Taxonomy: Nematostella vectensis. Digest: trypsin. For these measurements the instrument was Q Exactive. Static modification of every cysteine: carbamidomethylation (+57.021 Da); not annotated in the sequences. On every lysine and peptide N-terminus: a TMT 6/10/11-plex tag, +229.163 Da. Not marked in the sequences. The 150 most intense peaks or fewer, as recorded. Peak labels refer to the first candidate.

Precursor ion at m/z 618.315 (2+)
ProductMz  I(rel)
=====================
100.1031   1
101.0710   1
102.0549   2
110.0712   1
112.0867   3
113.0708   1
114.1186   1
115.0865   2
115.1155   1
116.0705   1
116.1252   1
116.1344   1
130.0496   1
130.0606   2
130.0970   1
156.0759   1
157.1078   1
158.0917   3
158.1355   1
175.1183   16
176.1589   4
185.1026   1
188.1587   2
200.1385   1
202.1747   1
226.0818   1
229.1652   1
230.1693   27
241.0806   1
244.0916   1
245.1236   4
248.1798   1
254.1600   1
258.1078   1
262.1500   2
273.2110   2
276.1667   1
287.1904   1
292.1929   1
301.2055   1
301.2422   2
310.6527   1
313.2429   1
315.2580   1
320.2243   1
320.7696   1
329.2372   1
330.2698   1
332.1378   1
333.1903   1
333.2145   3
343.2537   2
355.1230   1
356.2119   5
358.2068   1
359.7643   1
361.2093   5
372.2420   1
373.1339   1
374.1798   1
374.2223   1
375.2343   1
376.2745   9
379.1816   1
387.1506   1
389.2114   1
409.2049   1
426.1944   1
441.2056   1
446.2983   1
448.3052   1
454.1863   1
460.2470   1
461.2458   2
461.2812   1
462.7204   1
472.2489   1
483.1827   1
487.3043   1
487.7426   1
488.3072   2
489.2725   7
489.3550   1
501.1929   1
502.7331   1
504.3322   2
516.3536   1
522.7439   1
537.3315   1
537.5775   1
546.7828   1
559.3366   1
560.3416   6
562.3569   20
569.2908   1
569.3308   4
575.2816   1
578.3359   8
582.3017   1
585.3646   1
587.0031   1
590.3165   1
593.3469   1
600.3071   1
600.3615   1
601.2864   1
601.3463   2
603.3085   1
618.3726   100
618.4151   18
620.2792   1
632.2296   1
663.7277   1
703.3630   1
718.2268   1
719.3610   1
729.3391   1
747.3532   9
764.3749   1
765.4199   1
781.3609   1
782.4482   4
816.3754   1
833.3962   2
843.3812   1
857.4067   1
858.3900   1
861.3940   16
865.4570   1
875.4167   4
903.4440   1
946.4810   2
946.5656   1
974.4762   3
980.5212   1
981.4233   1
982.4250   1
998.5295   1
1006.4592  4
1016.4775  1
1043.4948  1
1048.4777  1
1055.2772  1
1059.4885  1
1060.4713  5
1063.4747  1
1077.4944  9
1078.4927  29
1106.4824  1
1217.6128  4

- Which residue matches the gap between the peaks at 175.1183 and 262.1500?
  For a gap of 87.0317, the match is serine (S), with residue mass 87.0320.

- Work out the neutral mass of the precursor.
  1234.615 Da, calculated as (m/z − 1.00728) × 2.

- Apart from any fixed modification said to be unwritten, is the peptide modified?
  No modification to report.

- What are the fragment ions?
  175.12  y1+ +R
262.15  y2+ +S
375.23  y3+ +I
374.18  y6++ +EEN
875.42  y7+ +Q
361.21  b1+ +M
489.27  b2+ +Q
747.35  b4+ +EE
861.39  b5+ +N
974.48  b6+ +I
157.11  y1-H2O+
158.09  y1-NH3+
245.12  y2-NH3+
358.21  y3-NH3+
857.41  y7-H2O+
858.39  y7-NH3+
601.29  b3-NH3+
729.34  b4-H2O+
843.38  b5-H2O+
1043.49  b7-H2O+
333.21  a1+
590.32  a3+
719.36  a4+
833.40  a5+
946.48  a6+
355.12  int(EEN-H2O)
373.13  int(EEN)
387.15  int(QEE)
501.19  int(QEEN)
101.07  immonium Q
102.05  immonium E
112.09  immonium R-NH3
230.17  intact tag

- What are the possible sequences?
  MQEENISR
Confidence in the match: very strong, 99%
Alternative assignments: -

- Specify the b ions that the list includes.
  b1, b2, b4, b5 and b6.

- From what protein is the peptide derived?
  DNA-directed RNA polymerases I, II, and III subunit RPABC1 (NEMVEDRAFT_v1g92302, A7RT72), residues 91 to 98.